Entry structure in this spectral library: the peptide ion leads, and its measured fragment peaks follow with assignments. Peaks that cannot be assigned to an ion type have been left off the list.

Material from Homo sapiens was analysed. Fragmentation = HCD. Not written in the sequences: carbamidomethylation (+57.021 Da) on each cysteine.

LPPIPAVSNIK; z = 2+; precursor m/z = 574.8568
938.565;93 (y9),
841.508;4 (y8),
728.429;93 (y7),
582.323;9 (internal-PAVSNI),
518.313;100 (y10 2+),
469.238;4 (internal-PAVSN),
461.272;9 (y4),
421.280;9 (b4),
393.286;8 (a4),
364.718;11 (y7 2+),
308.196;26 (b3),
268.165;4 (internal-PAV),
211.144;38 (b2),
183.149;58 (a2),
147.113;6 (y1),
129.102;11 (y1-H2O)
Match confidence: 99%

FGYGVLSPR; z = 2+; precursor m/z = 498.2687
848.461;54 (y8),
791.443;35 (y7),
628.378;97 (y6),
571.356;28 (y5),
472.286;70 (y4),
359.202;29 (y3),
320.158;3 (internal-YGV),
272.171;16 (y2),
255.144;13 (y2-NH3),
221.092;6 (internal-GY),
205.097;24 (b2),
193.097;4 (internal-GY-CO),
177.102;20 (a2),
175.119;13 (y1),
136.076;100 (imm. Y),
120.081;93 (imm. F)
Match confidence: 99%

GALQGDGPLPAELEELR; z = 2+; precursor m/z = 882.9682
1395.724;43 (y13),
1338.696;12 (y12),
1223.674;50 (y11),
1166.653;34 (y10),
956.511;100 (y8),
859.457;3 (y7),
818.936;3 (y15 2+),
809.421;3 (b9),
791.411;3 (b9-H2O),
788.424;4 (y6),
753.383;4 (y14-H2O 2+),
659.376;11 (y5),
546.293;4 (y4),
417.249;4 (y3),
414.202;3 (internal-LQGD),
370.210;3 (b4),
342.217;2 (a4),
301.118;3 (internal-QGD),
299.174;3 (internal-LQG),
288.205;3 (y2),
242.151;32 (b3),
186.089;2 (internal-QG),
175.120;4 (y1)
Match confidence: 99%

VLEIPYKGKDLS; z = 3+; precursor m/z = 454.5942
1020.580;7 (y9),
907.488;93 (y8),
890.476;4 (y8-H2O 13C),
889.478;4 (y8-H2O),
810.436;14 (y7),
689.359;10 (internal-PYKGKD),
647.373;23 (y6),
631.851;15 (y11 2+),
574.335;7 (internal-PYKGK),
566.303;8 (y10-H2O 2+),
519.278;15 (y5),
510.790;15 (y9 2+),
445.739;4 (y8-NH3 2+),
389.218;9 (internal-PYK),
356.218;7 (internal-LEI),
342.204;6 (b3),
314.217;3 (internal-KGK),
261.123;8 (internal-PY),
243.134;100 (internal-LE),
233.128;13 (internal-PY-CO),
229.118;5 (internal-DL),
219.134;5 (y2),
215.139;88 (internal-LE-CO),
213.160;16 (b2),
201.124;5 (y2-H2O),
185.165;51 (a2),
136.076;4 (imm. Y),
106.050;4 (y1)
Match confidence: 99%